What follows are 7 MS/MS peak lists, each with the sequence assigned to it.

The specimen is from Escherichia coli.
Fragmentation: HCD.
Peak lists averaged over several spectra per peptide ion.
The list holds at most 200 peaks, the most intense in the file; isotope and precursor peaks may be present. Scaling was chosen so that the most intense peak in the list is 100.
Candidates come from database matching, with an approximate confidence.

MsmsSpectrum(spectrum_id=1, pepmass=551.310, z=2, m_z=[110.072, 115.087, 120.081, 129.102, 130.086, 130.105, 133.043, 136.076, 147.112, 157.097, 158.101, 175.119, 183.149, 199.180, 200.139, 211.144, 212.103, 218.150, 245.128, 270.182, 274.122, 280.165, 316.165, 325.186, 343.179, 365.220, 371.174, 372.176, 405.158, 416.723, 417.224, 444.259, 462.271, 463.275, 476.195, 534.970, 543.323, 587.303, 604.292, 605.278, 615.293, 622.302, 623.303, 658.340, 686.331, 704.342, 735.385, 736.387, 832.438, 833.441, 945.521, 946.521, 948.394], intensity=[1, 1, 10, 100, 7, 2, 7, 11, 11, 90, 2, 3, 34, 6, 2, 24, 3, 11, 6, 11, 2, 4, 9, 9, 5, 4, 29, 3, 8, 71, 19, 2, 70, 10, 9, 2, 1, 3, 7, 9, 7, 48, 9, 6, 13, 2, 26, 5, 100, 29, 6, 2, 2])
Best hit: [Carbamyl]-IIPLC[Carbamidomethyl]PFAK
Posterior probability: 0.99
Molecular formula: C52H84N12O12S
Protein: Uncharacterized protein YjdJ (yjdJ, P39274)
Order not fixed by the main ion series: none
Explained peaks: 129.102 [a1], 832.438 [y7], 157.097 [b1], 416.723 [y7^2], 462.271 [y4], 622.302 [y5], 183.149 [IP-CO internal], 833.441 [y7 iso1], 371.174 [PLC[Carbamidomethyl] internal], 735.385 [y6], 211.144 [IP internal], 417.224 [y7^2 iso1], 686.331 [PLC[Carbamidomethyl]PFA internal], 218.150 [y2], 147.112 [y1], 270.182 [b2], 120.081 [immonium F], 463.275 [y4 iso1], 623.303 [y5 iso1], 605.278 [y5-NH3], 476.195 [C[Carbamidomethyl]PFA internal], 316.165 [PFA internal], 405.158 [C[Carbamidomethyl]PF internal], 615.293 [PLC[Carbamidomethyl]PF internal], 130.086 [y1-NH3], 133.043 [immonium C(cam)], 245.128 [PF internal], 945.521 [y8], 736.387 [y6 iso1], 365.220 [y3], 372.176 [PLC[Carbamidomethyl] internal iso1], 444.259 [y4-H2O], 158.101 [b1 iso1], 200.139 [y2-H2O], 130.105 [a1 iso1], 946.521 [y8 iso1], 274.122 [LC[Carbamidomethyl] internal]

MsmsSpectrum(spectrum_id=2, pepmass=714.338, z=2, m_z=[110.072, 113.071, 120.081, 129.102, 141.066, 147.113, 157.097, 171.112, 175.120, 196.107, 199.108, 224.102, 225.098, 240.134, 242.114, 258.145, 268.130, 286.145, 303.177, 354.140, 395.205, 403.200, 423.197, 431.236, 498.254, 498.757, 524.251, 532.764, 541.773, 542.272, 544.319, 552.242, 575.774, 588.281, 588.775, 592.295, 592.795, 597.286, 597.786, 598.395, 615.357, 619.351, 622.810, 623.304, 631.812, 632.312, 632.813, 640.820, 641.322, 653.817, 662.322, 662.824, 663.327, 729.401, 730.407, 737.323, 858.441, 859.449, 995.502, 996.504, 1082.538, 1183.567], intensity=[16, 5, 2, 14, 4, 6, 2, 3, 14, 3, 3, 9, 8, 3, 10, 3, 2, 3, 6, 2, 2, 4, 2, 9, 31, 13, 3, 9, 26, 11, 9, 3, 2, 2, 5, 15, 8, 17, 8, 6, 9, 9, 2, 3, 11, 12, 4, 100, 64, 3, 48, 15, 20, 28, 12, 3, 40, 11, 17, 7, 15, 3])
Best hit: M[Oxidation]PTSHENALQQR
Posterior probability: 0.99
Molecular formula: C57H94N20O21S
Protein: Uncharacterized protein YjjI (yjjI, P37342)
Order not fixed by the main ion series: none
Explained peaks: 640.820 [y11^2], 641.322 [y11^2 iso1], 858.441 [y7], 498.254 [y8^2], 729.401 [y6], 541.773 [y9^2], 995.502 [y8], 110.072 [immonium H], 1082.538 [y9], 592.295 [y10^2], 175.120 [y1], 498.757 [y8^2 iso1], 730.407 [y6 iso1], 632.312 [y11-NH3^2], 859.449 [y7 iso1], 542.272 [y9^2 iso1], 631.812 [y11-H2O^2], 615.357 [y5], 431.236 [y3], 532.764 [y9-H2O^2], 544.319 [y4], 592.795 [y10^2 iso1], 225.098 [SH internal], 996.504 [y8 iso1], 303.177 [y2], 632.813 [y11-NH3^2 iso1], 286.145 [PTS internal], 552.242 [PTSHE internal], 171.112 [PT-CO internal], 199.108 [PT internal], 354.140 [SHE internal], 268.130 [PTS-H2O internal], 423.197 [PTSH internal]

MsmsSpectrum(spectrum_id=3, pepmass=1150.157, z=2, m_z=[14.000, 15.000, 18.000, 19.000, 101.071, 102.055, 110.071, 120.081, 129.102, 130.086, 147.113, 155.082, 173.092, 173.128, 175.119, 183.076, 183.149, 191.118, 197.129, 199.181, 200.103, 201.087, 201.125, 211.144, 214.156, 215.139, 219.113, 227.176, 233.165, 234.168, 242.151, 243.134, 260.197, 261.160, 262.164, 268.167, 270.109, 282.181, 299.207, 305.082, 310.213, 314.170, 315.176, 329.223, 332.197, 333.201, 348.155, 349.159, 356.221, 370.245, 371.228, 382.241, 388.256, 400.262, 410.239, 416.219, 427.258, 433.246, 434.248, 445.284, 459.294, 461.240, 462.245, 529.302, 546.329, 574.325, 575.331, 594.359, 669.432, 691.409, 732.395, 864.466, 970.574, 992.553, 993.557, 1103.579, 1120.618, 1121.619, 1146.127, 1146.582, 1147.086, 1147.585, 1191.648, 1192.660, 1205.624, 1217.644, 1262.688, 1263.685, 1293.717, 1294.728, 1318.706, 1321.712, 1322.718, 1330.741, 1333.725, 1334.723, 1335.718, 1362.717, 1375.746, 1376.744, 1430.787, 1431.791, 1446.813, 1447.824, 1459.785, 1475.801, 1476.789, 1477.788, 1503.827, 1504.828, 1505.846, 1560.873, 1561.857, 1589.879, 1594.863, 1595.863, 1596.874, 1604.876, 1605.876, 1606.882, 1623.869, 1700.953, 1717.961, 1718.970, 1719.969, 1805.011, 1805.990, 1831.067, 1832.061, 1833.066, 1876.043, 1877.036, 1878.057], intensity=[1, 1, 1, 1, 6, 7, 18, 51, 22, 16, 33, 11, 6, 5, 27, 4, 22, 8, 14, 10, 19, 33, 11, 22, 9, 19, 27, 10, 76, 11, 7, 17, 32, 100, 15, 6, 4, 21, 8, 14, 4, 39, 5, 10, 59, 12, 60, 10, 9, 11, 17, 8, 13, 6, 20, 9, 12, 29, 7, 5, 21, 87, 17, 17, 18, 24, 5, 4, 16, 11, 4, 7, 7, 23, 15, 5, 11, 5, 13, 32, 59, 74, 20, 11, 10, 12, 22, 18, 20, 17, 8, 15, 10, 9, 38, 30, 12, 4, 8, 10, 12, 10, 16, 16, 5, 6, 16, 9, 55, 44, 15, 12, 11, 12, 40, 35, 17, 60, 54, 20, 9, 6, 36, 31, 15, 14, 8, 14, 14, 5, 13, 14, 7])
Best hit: IFAELLTGLTAAQPGFPLAQLK
Posterior probability: 0.90
Molecular formula: C109H175N25O29
Order not fixed by the main ion series: I1-F2, L6-Q13, P14-F16, P17-L18
Explained peaks: 261.160 [b2], 461.240 [b4], 233.165 [a2], 348.155 [FAE internal], 332.197 [b3], 120.081 [immonium F], 314.170 [AEL internal], 147.113 [y1], 260.197 [y2], 433.246 [a4], 574.325 [b5], 129.102 [y1-H2O], 459.294 [y4], 282.181 [PLA internal], 410.239 [PLAQ internal], 546.329 [a5], 371.228 [y3-NH3], 462.245 [b4 iso1], 130.086 [y1-NH3], 669.432 [y6], 262.164 [b2 iso1], 388.256 [y3], 427.258 [AELL internal], 333.201 [b3 iso1], 370.245 [y3-H2O], 234.168 [a2 iso1], 349.159 [FAE internal iso1], 356.221 [ELL internal], 434.248 [a4 iso1], 970.574 [y9], 102.055 [immonium E], 101.071 [immonium Q], 575.331 [b5 iso1], 315.176 [AEL internal iso1]

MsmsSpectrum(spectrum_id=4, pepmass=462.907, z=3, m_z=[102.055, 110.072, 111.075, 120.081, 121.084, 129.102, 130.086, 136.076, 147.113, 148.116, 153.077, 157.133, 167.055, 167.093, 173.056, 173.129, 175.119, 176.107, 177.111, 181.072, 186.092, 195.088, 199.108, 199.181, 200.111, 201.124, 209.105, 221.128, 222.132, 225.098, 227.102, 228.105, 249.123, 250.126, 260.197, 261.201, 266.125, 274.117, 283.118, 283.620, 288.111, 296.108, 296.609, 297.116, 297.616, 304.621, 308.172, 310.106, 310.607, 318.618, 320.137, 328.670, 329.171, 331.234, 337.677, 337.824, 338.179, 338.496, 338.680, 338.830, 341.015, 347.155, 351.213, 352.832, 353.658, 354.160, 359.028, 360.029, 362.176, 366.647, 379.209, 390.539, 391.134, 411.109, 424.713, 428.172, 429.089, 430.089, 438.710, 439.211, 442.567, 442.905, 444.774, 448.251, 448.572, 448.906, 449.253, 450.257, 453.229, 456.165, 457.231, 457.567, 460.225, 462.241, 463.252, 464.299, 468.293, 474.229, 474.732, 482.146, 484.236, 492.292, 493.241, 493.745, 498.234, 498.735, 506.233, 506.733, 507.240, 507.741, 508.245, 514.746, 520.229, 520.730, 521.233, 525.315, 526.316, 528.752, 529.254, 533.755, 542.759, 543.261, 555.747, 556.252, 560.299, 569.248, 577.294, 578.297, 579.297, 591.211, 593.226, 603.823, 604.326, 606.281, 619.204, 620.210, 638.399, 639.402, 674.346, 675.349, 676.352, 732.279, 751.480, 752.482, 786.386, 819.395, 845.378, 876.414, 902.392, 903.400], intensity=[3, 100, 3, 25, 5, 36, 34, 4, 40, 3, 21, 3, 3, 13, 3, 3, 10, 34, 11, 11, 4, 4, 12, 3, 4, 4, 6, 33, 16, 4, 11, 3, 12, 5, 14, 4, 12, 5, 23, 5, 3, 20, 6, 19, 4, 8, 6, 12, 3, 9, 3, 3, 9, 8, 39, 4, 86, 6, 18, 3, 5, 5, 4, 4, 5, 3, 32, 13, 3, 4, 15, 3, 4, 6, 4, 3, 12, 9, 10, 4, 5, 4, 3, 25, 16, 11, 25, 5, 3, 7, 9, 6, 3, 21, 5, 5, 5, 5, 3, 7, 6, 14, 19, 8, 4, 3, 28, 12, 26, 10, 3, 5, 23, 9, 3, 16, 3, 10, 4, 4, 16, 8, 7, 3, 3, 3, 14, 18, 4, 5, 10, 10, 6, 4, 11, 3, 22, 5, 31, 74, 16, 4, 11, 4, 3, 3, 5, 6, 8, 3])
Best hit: [Carbamyl]-HSC[Carbamidomethyl]AHLLGHAIK
Posterior probability: 0.99
Molecular formula: C59H95N21O16S
Protein: Threonine--tRNA ligase (thrS, P0A8M3)
Order not fixed by the main ion series: S2-A4
Explained peaks: 110.072 [immonium H], 147.113 [y1], 129.102 [y1-H2O], 130.086 [y1-NH3], 638.399 [y6], 153.077 [a1], 525.315 [y5], 379.209 [LGHA internal], 260.197 [y2], 266.125 [GHA internal], 751.480 [y7], 181.072 [b1], 603.823 [y11^2], 457.231 [precursor-NH3^3], 318.618 [b5^2], 331.234 [y3], 456.165 [SC[Carbamidomethyl]AH internal], 308.172 [LGH internal], 457.567 [precursor-NH3^3 iso1], 604.326 [y11^2 iso1], 639.402 [y6 iso1], 468.293 [y4], 752.482 [y7 iso1], 261.201 [y2 iso1], 526.316 [y5 iso1], 111.075 [immonium H iso1], 444.774 [y8^2], 148.116 [y1 iso1]

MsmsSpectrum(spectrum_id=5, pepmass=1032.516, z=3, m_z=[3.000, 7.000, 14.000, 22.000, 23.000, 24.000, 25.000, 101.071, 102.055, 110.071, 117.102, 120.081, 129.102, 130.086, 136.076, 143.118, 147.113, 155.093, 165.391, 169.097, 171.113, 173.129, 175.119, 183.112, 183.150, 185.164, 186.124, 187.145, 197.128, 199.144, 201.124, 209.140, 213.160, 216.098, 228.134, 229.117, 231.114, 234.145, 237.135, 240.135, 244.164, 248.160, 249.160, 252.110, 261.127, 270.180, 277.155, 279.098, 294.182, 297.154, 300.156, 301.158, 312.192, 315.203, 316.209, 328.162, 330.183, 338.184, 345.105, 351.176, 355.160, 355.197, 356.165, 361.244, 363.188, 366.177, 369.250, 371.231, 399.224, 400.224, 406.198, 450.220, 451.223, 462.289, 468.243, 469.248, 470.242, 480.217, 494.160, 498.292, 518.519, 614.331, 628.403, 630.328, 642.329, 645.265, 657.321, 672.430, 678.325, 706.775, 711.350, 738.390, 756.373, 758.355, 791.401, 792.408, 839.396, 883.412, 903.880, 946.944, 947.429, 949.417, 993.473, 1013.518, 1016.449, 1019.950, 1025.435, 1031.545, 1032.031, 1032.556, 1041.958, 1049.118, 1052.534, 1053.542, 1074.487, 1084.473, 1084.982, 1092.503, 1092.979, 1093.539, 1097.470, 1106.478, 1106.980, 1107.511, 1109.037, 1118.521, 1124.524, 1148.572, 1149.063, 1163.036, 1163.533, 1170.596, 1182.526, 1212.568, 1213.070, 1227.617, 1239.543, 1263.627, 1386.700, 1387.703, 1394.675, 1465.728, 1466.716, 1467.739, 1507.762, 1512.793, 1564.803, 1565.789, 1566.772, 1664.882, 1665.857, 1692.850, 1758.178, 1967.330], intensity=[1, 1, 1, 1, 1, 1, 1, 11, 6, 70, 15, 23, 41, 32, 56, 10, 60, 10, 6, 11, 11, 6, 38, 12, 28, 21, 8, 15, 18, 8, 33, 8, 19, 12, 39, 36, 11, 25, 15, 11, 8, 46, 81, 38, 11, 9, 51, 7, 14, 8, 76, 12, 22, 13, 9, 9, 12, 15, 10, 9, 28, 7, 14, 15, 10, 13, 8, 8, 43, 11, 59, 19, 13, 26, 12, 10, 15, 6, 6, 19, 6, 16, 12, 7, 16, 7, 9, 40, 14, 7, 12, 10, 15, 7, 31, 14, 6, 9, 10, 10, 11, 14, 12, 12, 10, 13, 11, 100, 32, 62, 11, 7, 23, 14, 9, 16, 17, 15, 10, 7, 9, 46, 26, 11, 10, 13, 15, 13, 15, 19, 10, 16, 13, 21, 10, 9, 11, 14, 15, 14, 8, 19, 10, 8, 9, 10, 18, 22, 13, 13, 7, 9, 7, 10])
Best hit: YIEVHNPLSTTEAQFEGQEIVPITLTK with a potassium ion in place of a proton (+37.956 Da); the site is not settled
Posterior probability: 0.99
Protein: Probable L,D-transpeptidase YbiS (ybiS, P0AAX8)
Explained peaks: 249.160 [a2], 110.071 [immonium H], 147.113 [y1], 406.198 [b3], 136.076 [immonium Y], 277.155 [b2], 1106.478 [b19^2], 248.160 [y2], 399.224 [PLST internal], 129.102 [y1-H2O], 672.430 [y6], 130.086 [y1-NH3], 462.289 [y4], 1106.980 [b19^2 iso1], 120.081 [immonium F], 1565.789 [b14-H2O], 312.192 [PIT internal], 1212.568 [b21^2], 1163.036 [b20^2], 642.329 [b5], 614.331 [a5], 1170.596 [y21^2], 756.373 [b6], 361.244 [y3], 294.182 [PIT-H2O internal], 949.417 [b16^2], 366.177 [EVH internal], 1566.772 [b14-NH3], 1013.518 [y18-NH3^2], 1041.958 [b18^2], 101.071 [immonium Q], 400.224 [PLST internal iso1], 1163.533 [b20^2 iso1], 1213.070 [b21^2 iso1], 1512.793 [y13], 351.176 [VHN internal], 1097.470 [b19-H2O^2], 1227.617 [y22^2], 480.217 [EVHN internal], 102.055 [immonium E]

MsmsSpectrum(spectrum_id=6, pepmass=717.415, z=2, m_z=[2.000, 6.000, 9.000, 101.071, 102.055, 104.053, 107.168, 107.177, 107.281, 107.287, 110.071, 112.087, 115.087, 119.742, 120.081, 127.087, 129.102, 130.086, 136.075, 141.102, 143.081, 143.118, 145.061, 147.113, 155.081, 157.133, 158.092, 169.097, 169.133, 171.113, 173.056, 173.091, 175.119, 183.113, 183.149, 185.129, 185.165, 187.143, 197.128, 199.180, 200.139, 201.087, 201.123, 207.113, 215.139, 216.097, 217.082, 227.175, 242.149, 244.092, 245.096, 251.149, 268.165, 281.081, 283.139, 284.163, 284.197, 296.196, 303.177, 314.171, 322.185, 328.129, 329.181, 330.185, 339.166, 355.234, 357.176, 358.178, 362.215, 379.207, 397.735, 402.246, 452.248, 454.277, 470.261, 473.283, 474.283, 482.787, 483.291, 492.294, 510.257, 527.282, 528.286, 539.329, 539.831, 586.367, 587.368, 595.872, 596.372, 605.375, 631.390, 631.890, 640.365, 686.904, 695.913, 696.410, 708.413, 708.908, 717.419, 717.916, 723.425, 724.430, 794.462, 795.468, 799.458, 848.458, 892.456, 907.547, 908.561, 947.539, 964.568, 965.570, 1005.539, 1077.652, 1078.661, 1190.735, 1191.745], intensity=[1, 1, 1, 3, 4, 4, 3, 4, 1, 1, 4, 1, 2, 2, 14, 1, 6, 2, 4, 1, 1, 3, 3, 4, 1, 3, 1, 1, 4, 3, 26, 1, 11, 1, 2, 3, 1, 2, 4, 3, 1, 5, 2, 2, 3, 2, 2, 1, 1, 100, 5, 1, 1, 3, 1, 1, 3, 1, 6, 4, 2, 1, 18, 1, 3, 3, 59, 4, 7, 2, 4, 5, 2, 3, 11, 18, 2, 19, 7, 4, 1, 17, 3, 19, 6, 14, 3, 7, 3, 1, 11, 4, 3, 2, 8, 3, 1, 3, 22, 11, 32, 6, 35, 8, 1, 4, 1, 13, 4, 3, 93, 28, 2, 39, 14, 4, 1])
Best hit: [Carbamyl]-EALIGLAHIAVQR
Posterior probability: 0.99
Molecular formula: C63H108N20O18
Protein: Octaprenyl diphosphate synthase (ispB, P0AD57)
Order not fixed by the main ion series: none
Explained peaks: 244.092 [b2], 964.568 [y9], 357.176 [b3], 1077.652 [y10], 794.462 [y7], 723.425 [y6], 965.570 [y9 iso1], 173.056 [b1], 717.419 [precursor^2], 539.329 [y10^2], 482.787 [y9^2], 329.181 [a3], 473.283 [y4], 527.282 [b5], 1078.661 [y10 iso1], 586.367 [y5], 907.547 [y8], 470.261 [b4], 175.119 [y1], 631.390 [y12^2], 717.916 [precursor^2 iso1], 795.468 [y7 iso1], 595.872 [y11^2], 362.215 [y6^2], 483.291 [y9^2 iso1], 539.831 [y10^2 iso1], 724.430 [y6 iso1], 303.177 [y2], 245.096 [b2 iso1], 402.246 [y3], 358.178 [b3 iso1], 631.890 [y12^2 iso1], 397.735 [y7^2], 1190.735 [y11], 908.561 [y8 iso1], 110.071 [immonium H], 848.458 [b8], 102.055 [immonium E], 640.365 [b6], 199.180 [LI-CO internal], 454.277 [y8^2], 587.368 [y5 iso1], 101.071 [immonium Q], 708.908 [precursor-NH3^2], 284.197 [LIG internal], 596.372 [y11^2 iso1], 185.129 [AL internal], 157.133 [AL-CO internal], 145.061 [a1], 947.539 [y9-NH3], 355.234 [ALIG internal], 143.118 [IG-CO internal], 339.166 [b3-H2O], 171.113 [IG internal], 528.286 [b5 iso1], 452.248 [b4-H2O], 474.283 [y4 iso1], 216.097 [a2], 322.185 [LAH internal], 379.207 [GLAH internal], 227.175 [LI internal], 242.149 [GLA internal], 330.185 [a3 iso1], 1191.745 [y11 iso1], 112.087 [immonium R-NH3], 708.413 [precursor-H2O^2], 158.092 [y1-NH3], 251.149 [HI internal]

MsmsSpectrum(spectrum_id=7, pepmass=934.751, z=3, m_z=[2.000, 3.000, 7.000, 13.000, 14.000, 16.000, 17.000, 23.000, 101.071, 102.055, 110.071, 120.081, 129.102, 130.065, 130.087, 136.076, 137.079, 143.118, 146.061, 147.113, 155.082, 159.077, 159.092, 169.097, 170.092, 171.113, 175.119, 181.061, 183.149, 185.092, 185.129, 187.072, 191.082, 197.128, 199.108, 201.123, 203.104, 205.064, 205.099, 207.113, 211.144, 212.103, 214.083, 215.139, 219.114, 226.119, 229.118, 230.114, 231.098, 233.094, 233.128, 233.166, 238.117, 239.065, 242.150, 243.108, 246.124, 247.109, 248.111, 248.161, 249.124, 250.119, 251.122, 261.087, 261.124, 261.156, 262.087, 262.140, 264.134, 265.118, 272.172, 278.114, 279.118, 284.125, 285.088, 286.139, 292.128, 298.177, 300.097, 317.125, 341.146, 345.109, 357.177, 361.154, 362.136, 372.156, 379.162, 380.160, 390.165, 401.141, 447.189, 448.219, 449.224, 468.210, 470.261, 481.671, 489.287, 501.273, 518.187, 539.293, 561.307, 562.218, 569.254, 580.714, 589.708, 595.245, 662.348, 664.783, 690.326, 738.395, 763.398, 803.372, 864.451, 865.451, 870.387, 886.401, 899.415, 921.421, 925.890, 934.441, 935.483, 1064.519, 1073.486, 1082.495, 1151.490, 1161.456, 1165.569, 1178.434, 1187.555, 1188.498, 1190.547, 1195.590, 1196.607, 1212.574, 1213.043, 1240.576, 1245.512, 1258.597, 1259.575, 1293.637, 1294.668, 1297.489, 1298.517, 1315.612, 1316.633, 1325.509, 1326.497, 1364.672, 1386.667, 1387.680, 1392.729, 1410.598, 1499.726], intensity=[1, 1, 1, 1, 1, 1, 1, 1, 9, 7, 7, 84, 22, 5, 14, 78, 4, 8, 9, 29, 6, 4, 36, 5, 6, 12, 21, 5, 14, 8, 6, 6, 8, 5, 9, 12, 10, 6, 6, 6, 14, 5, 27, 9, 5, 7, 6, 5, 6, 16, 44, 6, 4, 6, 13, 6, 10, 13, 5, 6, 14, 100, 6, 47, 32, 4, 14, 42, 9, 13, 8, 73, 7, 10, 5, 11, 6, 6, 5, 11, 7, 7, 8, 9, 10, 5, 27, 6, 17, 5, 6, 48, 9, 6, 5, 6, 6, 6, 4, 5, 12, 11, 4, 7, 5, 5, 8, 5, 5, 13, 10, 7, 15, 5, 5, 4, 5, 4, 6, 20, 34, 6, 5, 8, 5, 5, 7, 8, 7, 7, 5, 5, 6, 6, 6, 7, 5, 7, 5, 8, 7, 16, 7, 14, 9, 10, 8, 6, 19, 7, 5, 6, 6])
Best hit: NYTPYEGDESFLAGATEATTTLWDK and a sodium ion in place of a proton (+21.982 Da), position not fixed by the fragments
Posterior probability: 0.99
Protein: Formate acetyltransferase 1 (pflB, P09373)
Explained peaks: 250.119 [a2], 120.081 [immonium F], 136.076 [immonium Y], 278.114 [b2], 448.219 [y3], 261.087 [b2-NH3], 233.128 [PY-CO internal], 262.140 [y2], 159.092 [immonium W], 261.124 [PY internal], 147.113 [y1], 379.162 [b3], 129.102 [y1-H2O], 1297.489 [a11], 864.451 [y7], 130.087 [y1-NH3], 262.087 [b2-NH3 iso1], 247.109 [YT-H2O internal], 265.118 [YT internal], 242.150 [LAG internal], 561.307 [y4], 171.113 [TP-CO internal], 1325.509 [b11], 763.398 [y6], 362.136 [b3-NH3], 203.104 [TT internal], 449.224 [y3 iso1], 361.154 [b3-H2O], 215.139 [TL internal], 199.108 [TP internal], 1293.637 [y12], 185.092 [TT-H2O internal], 1178.434 [b10], 1082.495 [y20^2], 662.348 [y5], 1326.497 [b11 iso1], 279.118 [b2 iso1], 1165.569 [y10], 102.055 [immonium E], 251.122 [a2 iso1], 380.160 [b3 iso1], 1364.672 [y13], 185.129 [LA internal], 233.166 [FL-CO internal], 1064.519 [y9], 231.098 [TE internal], 865.451 [y7 iso1], 212.103 [GAT-H2O internal], 248.111 [YT-H2O internal iso1], 230.114 [GAT internal], 1073.486 [y20-H2O^2], 197.128 [TL-H2O internal], 261.156 [FL internal], 137.079 [immonium Y iso1]